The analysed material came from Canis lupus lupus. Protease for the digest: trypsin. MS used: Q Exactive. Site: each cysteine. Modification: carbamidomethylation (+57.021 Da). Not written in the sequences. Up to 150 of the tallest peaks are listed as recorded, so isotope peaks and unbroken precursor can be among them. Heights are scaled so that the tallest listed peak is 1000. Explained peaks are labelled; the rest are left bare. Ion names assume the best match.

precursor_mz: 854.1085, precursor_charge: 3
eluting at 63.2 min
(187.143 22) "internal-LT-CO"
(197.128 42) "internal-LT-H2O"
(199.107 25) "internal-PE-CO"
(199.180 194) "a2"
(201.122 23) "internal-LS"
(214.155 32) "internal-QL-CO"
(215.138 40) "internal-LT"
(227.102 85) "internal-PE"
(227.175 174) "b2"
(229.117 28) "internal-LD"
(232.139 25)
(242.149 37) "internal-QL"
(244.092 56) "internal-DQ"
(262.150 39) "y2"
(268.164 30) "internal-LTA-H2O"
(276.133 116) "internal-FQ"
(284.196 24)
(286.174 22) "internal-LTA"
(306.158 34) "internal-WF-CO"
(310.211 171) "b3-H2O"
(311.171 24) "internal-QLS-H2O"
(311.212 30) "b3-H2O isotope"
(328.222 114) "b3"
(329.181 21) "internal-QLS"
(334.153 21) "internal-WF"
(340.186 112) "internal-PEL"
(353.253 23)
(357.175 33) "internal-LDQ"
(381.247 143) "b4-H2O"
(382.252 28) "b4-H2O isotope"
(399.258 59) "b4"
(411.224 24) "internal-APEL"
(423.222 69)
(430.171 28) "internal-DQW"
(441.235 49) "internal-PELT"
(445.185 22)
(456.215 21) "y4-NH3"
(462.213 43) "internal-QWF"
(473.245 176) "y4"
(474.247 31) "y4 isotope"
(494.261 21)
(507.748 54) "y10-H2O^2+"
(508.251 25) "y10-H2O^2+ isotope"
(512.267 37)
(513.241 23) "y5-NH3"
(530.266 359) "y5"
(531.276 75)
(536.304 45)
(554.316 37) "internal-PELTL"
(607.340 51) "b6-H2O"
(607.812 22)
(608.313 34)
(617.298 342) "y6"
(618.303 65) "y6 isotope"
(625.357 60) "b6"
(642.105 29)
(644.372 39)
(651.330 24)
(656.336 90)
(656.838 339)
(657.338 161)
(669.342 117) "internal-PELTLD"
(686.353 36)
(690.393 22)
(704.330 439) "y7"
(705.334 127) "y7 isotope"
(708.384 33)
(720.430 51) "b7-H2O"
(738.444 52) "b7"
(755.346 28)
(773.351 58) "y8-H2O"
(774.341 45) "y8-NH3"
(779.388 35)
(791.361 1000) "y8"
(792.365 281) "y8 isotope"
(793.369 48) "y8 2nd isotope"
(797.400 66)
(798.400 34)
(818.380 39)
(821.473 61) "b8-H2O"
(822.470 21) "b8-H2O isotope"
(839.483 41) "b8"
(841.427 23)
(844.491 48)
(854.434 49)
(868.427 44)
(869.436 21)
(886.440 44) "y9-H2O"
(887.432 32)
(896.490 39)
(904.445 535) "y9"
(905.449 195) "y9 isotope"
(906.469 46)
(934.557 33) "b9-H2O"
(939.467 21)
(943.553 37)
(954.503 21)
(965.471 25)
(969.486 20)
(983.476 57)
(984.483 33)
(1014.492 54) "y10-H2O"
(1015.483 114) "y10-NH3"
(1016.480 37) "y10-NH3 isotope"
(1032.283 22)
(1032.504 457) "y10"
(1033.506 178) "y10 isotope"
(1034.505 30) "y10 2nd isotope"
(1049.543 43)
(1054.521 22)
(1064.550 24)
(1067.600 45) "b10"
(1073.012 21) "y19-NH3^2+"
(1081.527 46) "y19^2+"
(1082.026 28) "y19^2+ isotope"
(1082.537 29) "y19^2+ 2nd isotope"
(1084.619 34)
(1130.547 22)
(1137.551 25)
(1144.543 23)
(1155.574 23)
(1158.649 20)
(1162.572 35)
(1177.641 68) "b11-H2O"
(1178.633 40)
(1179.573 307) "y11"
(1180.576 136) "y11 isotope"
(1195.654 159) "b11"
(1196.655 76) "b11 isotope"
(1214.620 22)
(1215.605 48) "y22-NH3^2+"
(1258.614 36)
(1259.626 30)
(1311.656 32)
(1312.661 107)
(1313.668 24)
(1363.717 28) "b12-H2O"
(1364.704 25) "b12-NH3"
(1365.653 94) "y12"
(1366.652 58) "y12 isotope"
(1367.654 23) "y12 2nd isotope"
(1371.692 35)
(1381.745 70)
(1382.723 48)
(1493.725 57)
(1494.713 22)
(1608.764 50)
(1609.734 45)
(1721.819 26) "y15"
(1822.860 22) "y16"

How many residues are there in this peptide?
Its length is 23 residues.

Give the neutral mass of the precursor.
2559.304 Da [(m/z − 1.00728) × 3].

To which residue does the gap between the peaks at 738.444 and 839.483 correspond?
A gap of 101.039 fits threonine (T), residue mass 101.048.

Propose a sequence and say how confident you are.
LLTAPELTLDQWFQLSSSGPNSR - 99%

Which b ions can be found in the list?
b2, b3, b4, b6, b7, b8, b10 and b11.

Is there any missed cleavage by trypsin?
None present.

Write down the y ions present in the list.
y2, y4, y5, y6, y7, y8, y9, y10, y11, y12, y15, y16 and y19.

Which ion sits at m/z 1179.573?
What appears at m/z 1179.573 is y11, namely the last 11 residues (FQLSSSGPNSR), charge 1+.